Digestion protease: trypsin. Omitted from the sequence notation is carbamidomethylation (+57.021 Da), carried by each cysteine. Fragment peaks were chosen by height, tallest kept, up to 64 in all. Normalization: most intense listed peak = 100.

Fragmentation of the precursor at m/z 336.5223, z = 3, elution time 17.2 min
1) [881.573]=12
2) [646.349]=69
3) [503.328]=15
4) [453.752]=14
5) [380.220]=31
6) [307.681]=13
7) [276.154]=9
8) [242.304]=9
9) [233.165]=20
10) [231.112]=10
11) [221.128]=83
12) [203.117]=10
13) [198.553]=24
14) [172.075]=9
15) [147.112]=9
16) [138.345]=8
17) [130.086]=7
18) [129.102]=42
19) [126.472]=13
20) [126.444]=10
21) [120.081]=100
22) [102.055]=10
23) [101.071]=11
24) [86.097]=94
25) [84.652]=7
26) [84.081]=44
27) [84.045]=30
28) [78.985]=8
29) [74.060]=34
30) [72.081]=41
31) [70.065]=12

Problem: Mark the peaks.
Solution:
y1 +K 147.112
y1^2+ 74.060
y2 +E 276.154
y5 +DRV 646.349
y6^2+ +I 380.220
y7^2+ +F 453.752
y1-H2O 129.102
y1-NH3 130.086
b2-H2O 231.112
a2 221.128
V immonium 72.081
E-H2O immonium 84.045
K-NH3 immonium 84.081
L/I immonium 86.097
E immonium 102.055
F immonium 120.081

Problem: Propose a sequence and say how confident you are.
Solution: TFIDRVEK
Certainty: near certain

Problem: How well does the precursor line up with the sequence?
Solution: The theoretical m/z is 336.5222, which gives an error of +0.3 ppm.